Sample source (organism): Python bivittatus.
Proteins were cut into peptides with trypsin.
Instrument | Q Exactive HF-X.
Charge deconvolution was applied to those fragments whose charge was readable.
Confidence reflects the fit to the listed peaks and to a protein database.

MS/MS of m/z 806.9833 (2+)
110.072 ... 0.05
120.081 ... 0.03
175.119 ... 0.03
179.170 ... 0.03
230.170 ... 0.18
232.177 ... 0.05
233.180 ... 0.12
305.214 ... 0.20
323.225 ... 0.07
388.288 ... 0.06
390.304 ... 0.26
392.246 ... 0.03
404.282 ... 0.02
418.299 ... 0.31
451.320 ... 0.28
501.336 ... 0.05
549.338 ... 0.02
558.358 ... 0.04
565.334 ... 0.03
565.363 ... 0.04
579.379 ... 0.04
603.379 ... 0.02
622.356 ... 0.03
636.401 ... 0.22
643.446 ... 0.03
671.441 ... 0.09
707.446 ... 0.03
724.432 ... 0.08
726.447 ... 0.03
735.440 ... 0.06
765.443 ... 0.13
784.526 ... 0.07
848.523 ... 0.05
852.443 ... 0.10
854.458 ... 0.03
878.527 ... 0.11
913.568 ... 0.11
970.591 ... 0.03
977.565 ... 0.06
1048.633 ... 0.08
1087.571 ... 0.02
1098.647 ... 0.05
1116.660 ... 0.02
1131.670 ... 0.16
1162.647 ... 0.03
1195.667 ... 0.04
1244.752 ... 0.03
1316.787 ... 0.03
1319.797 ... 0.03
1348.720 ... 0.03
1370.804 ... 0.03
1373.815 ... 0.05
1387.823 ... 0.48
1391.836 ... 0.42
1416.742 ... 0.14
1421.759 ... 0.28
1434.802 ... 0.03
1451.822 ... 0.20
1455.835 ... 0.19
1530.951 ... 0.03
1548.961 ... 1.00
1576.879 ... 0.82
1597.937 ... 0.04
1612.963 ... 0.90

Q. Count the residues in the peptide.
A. 9 residues long.

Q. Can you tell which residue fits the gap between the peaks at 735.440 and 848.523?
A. The observed gap, 113.083, agrees with the residue mass of leucine or isoleucine (L/I), 113.084.

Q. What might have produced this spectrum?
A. [TMTpro]-IM[Oxidation]GLLEGQK[TMTpro]
Probability: 0.99

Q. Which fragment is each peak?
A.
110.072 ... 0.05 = none
120.081 ... 0.03 = none
175.119 ... 0.03 = none
179.170 ... 0.03 = none
230.170 ... 0.18 = none
232.177 ... 0.05 = none
233.180 ... 0.12 = none
305.214 ... 0.20 = tag ion
323.225 ... 0.07 = none
388.288 ... 0.06 = none
390.304 ... 0.26 = a(1)
392.246 ... 0.03 = none
404.282 ... 0.02 = none
418.299 ... 0.31 = b(1)
451.320 ... 0.28 = y(1)
501.336 ... 0.05 = b(2)-CH4SO
549.338 ... 0.02 = none
558.358 ... 0.04 = b(3)-CH4SO
565.334 ... 0.03 = b(2)
565.363 ... 0.04 = none
579.379 ... 0.04 = y(2)
603.379 ... 0.02 = none
622.356 ... 0.03 = b(3)
636.401 ... 0.22 = y(3)
643.446 ... 0.03 = none
671.441 ... 0.09 = b(4)-CH4SO
707.446 ... 0.03 = a(4)
724.432 ... 0.08 = none
726.447 ... 0.03 = none
735.440 ... 0.06 = b(4)
765.443 ... 0.13 = y(4)
784.526 ... 0.07 = b(5)-CH4SO
848.523 ... 0.05 = b(5)
852.443 ... 0.10 = none
854.458 ... 0.03 = none
878.527 ... 0.11 = y(5)
913.568 ... 0.11 = b(6)-CH4SO
970.591 ... 0.03 = b(7)-CH4SO
977.565 ... 0.06 = b(6)
1048.633 ... 0.08 = y(7)
1087.571 ... 0.02 = none
1098.647 ... 0.05 = b(8)-CH4SO
1116.660 ... 0.02 = none
1131.670 ... 0.16 = y(8)-CH4SO
1162.647 ... 0.03 = b(8)
1195.667 ... 0.04 = y(8)
1244.752 ... 0.03 = none
1316.787 ... 0.03 = none
1319.797 ... 0.03 = none
1348.720 ... 0.03 = none
1370.804 ... 0.03 = none
1373.815 ... 0.05 = none
1387.823 ... 0.48 = none
1391.836 ... 0.42 = none
1416.742 ... 0.14 = none
1421.759 ... 0.28 = none
1434.802 ... 0.03 = none
1451.822 ... 0.20 = none
1455.835 ... 0.19 = none
1530.951 ... 0.03 = none
1548.961 ... 1.00 = none
1576.879 ... 0.82 = none
1597.937 ... 0.04 = none
1612.963 ... 0.90 = parent

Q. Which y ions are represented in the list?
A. y1, y2, y3, y4, y5, y7 and y8.

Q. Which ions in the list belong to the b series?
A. b1, b2, b3, b4, b5, b6 and b8.

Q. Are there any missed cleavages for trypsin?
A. Zero.

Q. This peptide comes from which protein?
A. Aldehyde dehydrogenase (ALDH3A2, A0A9F3QRN0), residues 294 to 302.